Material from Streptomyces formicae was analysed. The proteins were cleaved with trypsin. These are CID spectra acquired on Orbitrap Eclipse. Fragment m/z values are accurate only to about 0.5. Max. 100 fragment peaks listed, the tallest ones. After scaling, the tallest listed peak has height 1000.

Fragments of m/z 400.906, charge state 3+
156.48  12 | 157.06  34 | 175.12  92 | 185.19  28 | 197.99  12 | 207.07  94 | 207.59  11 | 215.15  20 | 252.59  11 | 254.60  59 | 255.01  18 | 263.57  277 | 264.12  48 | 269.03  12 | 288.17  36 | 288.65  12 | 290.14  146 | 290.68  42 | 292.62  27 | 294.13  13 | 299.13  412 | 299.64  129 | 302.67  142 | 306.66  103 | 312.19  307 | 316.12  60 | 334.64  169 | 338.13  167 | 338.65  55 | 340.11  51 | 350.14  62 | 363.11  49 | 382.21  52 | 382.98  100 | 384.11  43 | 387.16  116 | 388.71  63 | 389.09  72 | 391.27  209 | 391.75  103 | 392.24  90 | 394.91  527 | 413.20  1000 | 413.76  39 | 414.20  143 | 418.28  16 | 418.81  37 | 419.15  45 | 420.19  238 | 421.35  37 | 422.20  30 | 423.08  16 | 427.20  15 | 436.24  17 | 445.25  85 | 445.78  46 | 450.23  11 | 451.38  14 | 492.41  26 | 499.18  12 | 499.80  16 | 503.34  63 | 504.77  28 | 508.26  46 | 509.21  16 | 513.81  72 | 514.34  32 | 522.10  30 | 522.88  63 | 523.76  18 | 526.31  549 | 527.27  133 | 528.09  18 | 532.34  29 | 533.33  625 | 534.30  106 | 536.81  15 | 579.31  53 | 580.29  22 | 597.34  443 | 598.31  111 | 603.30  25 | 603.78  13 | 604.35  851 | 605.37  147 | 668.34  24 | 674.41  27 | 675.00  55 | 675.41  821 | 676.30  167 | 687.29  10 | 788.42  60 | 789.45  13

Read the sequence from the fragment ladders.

The precursor's neutral mass is 1199.696 Da, given m/z 400.906 and charge 3+.

y ions in order from the C-terminus, measured from water plus a proton (19.018):
y1 175.12: +156.10 = R
y2 312.19: +137.07 = H
y3 413.20: +101.01 = T
y4 526.31: +113.11 = L/I
y5 597.34: +71.03 = A
y6 668.34: +71.00 = A
Beyond the last y ion, up to the whole peptide (MH+): 532.36 = tentatively D + L/I, or E + V, or M + P, or N + N, after taking off the terminal +304.21, order unknown

b fragments, read from the N-terminus, starting with one proton (1.007):
b1 420.19: +419.18 = D with the terminal +304.21
b2 533.33: +113.14 = L/I
b3 604.35: +71.02 = A
b4 675.41: +71.06 = A
b5 788.42: +113.01 = L/I
Last b ion to MH+ minus water: 394.27 = unidentified residues

The peptide assignment is (+304.21)-DLAALTHR, for which the calculated mass is 1199.695 Da. These steps cannot tell L from I.

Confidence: confident, 99%
Peak annotations:
175.12  y1
312.19  y2
413.20  y3
207.07  y3²⁺
526.31  y4
263.57  y4²⁺
597.34  y5
299.13  y5²⁺
668.34  y6
334.64  y6²⁺
391.27  y7²⁺
420.19  b1
533.33  b2
604.35  b3
302.67  b3²⁺
675.41  b4
338.13  b4²⁺
788.42  b5
445.25  b6²⁺
513.81  b7²⁺
290.14  y5-H2O²⁺
421.35  b1 13C
527.27  y4 13C
534.30  b2 13C
598.31  y5 13C
605.37  b3 13C
676.30  b4 13C
789.45  b5 13C